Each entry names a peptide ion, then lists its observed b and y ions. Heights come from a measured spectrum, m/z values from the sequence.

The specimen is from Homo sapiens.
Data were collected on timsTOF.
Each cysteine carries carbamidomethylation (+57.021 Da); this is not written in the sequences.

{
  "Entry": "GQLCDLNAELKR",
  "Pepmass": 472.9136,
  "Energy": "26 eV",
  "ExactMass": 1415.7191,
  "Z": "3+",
  "ms2": [[416.2980, 18, "y3"], [422.2560, 48, "y7²⁺"], [479.7694, 100, "y8²⁺"], [545.3406, 70, "y4"], [559.7848, 59, "y9²⁺"], [574.2290, 55, "b5"], [616.3268, 67, "y10²⁺"], [616.3777, 53, "y5"], [730.4206, 17, "y6"], [843.5047, 82, "y7"], [958.5316, 56, "y8"], [1118.5623, 32, "y9"]]
}

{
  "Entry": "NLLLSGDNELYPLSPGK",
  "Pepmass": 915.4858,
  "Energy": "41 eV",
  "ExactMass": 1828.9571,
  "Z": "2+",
  "ms2": [[228.1343, 77, "b2"], [301.1870, 61, "y3"], [341.2183, 57, "b3"], [388.2191, 95, "y4"], [454.3024, 54, "b4"], [501.3031, 42, "y5"], [541.3344, 100, "b5"], [598.3559, 74, "y6"], [713.3828, 68, "b7"], [761.4192, 32, "y7"], [827.4258, 18, "b8"], [874.5033, 46, "y8"], [956.4683, 73, "b9"], [1003.5459, 50, "y9"], [1069.5524, 89, "b10"], [1232.6157, 25, "y11"], [1289.6372, 62, "y12"], [1329.6685, 42, "b12"], [1376.6692, 30, "y13"], [1489.7533, 42, "y14"], [1602.8374, 29, "y15"]]
}

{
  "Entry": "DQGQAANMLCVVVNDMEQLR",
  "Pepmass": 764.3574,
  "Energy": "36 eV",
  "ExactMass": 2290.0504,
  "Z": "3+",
  "ms2": [[244.0928, 20, "b2"], [288.2030, 65, "y2"], [301.1143, 68, "b3"], [416.2616, 67, "y3"], [429.1729, 54, "b4"], [453.2109, 62, "y7²⁺"], [500.2100, 42, "b5"], [502.7451, 73, "y8²⁺"], [545.3042, 48, "y4"], [552.2793, 95, "y9²⁺"], [571.2471, 26, "b6"], [676.3447, 56, "y5"], [685.2900, 47, "b7"], [791.3716, 100, "y6"], [816.3305, 49, "b8"], [905.4146, 20, "y7"], [929.4146, 57, "b9"], [1004.4830, 79, "y8"], [1024.4897, 42, "y18²⁺"], [1088.5190, 28, "y19²⁺"], [1089.4452, 51, "b10"], [1103.5514, 45, "y9"], [1188.5135, 20, "b11"], [1202.6198, 47, "y10"], [1287.5820, 45, "b12"], [1362.6504, 19, "y11"]]
}

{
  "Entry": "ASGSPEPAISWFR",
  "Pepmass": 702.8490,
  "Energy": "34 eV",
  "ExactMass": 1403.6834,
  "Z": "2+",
  "ms2": [[303.1299, 24, "b4"], [322.1874, 26, "y2"], [400.1827, 35, "b5"], [508.2667, 16, "y3"], [529.2253, 23, "b6"], [595.2987, 39, "y4"], [697.3151, 7, "b8"], [708.3828, 10, "y5"], [779.4199, 15, "y6"], [810.3992, 10, "b9"], [876.4727, 100, "y7"], [1005.5153, 28, "y8"], [1083.5105, 12, "b11"], [1102.5680, 52, "y9"], [1189.6000, 7, "y10"], [1246.6215, 8, "y11"], [1333.6536, 9, "y12"]]
}

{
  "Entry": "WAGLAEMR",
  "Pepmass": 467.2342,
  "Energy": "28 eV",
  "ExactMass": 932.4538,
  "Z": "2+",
  "ms2": [[258.1237, 8, "b2"], [306.1594, 19, "y2"], [428.2292, 10, "b4"], [435.2020, 20, "y3"], [499.2664, 14, "b5"], [506.2391, 100, "y4"], [619.3232, 48, "y5"], [676.3447, 96, "y6"], [747.3818, 80, "y7"]]
}

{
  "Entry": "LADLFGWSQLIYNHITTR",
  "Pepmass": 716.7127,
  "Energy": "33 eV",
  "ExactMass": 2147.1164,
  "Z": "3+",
  "ms2": [[300.1554, 47, "b3"], [377.2143, 31, "y3"], [413.2395, 26, "b4"], [490.2984, 33, "y4"], [560.3079, 45, "b5"], [565.8195, 46, "y9²⁺"], [617.3293, 34, "b6"], [627.3573, 37, "y5"], [629.8488, 39, "y10²⁺"], [673.3647, 53, "y11²⁺"], [741.4002, 63, "y6"], [766.4044, 61, "y12²⁺"], [794.9152, 52, "y13²⁺"], [868.4494, 56, "y14²⁺"], [904.4636, 84, "y7"], [924.9914, 23, "y15²⁺"], [982.5049, 47, "y16²⁺"], [1017.5476, 33, "y8"], [1018.0234, 100, "y17²⁺"], [1018.4993, 79, "b9"], [1130.6317, 19, "y9"], [1131.5834, 38, "b10"], [1258.6903, 13, "y10"], [1345.7223, 29, "y11"], [1531.8016, 13, "y12"]]
}

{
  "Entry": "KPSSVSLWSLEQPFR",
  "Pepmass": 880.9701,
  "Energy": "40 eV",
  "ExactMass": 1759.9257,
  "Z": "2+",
  "ms2": [[419.2401, 84, "y3"], [499.2875, 81, "b5"], [547.2987, 100, "y4"], [586.3195, 46, "b6"], [876.4574, 55, "y7"], [885.4828, 63, "b8"], [1062.5367, 52, "y8"], [1175.6207, 78, "y9"], [1262.6528, 58, "y10"]]
}

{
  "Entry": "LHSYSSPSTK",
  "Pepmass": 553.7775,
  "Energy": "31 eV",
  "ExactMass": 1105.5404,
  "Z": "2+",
  "ms2": [[248.1605, 71, "y2"], [251.1503, 75, "b2"], [338.1823, 46, "b3"], [432.2453, 100, "y4"], [501.2456, 51, "b4"], [519.2773, 49, "y5"], [588.2776, 44, "b5"], [606.3093, 79, "y6"], [769.3727, 66, "y7"], [856.4047, 89, "y8"], [960.4421, 35, "b9"], [993.4636, 60, "y9"]]
}

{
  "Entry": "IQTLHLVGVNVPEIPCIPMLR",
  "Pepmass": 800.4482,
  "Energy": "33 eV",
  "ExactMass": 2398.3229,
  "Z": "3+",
  "ms2": [[343.1976, 10, "b3"], [443.7355, 100, "y7²⁺"], [500.2775, 19, "y8²⁺"], [516.2963, 16, "y4"], [538.3166, 56, "b10²⁺"], [587.8508, 29, "b11²⁺"], [613.3252, 92, "y10²⁺"], [629.3803, 30, "y5"], [662.8594, 29, "y11²⁺"], [700.8984, 30, "b13²⁺"], [706.4246, 32, "b6"], [719.8809, 22, "y12²⁺"], [757.4405, 19, "b14²⁺"], [789.4109, 42, "y6"], [805.4930, 13, "b7"], [862.5145, 11, "b8"], [886.4637, 100, "y7"], [961.5829, 16, "b9"], [999.5478, 12, "y8"], [1029.0736, 20, "y18²⁺"], [1075.6259, 28, "b10"], [1079.5974, 23, "y19²⁺"], [1128.5905, 10, "y9"], [1174.6942, 35, "b11"], [1225.6432, 23, "y10"], [1513.8737, 12, "b14"]]
}

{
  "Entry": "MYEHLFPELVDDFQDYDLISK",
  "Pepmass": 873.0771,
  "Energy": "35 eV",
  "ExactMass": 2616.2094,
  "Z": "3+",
  "ms2": [[347.2289, 43, "y3"], [424.1537, 53, "b3"], [460.3130, 40, "y4"], [561.2126, 36, "b4"], [564.7822, 100, "y9²⁺"], [575.3399, 32, "y5"], [580.7759, 48, "b9²⁺"], [630.3101, 66, "b10²⁺"], [674.2966, 20, "b5"], [729.3434, 74, "y12²⁺"], [738.4033, 62, "y6"], [745.3370, 40, "b12²⁺"], [818.8712, 52, "b13²⁺"], [821.3651, 98, "b6"], [853.4302, 53, "y7"], [898.9331, 61, "y15²⁺"], [981.4888, 35, "y8"], [1029.0093, 34, "y17²⁺"], [1047.4604, 53, "b8"], [1079.4591, 45, "b17²⁺"], [1128.5571, 27, "y9"], [1136.0012, 45, "b18²⁺"], [1160.5444, 37, "b9"], [1192.5432, 35, "b19²⁺"], [1243.5918, 39, "y20²⁺"], [1259.6129, 86, "b10"], [1358.6111, 25, "y11"], [1457.6794, 48, "y12"]]
}

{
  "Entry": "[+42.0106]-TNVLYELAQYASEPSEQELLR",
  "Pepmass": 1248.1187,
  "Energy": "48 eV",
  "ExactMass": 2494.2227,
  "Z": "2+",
  "ms2": [[357.1768, 55, "b3"], [470.2609, 27, "b4"], [530.3297, 31, "y4"], [633.3243, 81, "b5"], [658.3882, 90, "y5"], [762.3668, 61, "b6"], [874.4629, 81, "y7"], [875.4509, 57, "b7"], [946.4880, 44, "b8"], [971.5156, 50, "y8"], [1074.5466, 42, "b9"], [1100.5582, 48, "y9"], [1187.5902, 100, "y10"], [1258.6273, 36, "y11"], [1308.6471, 50, "b11"]]
}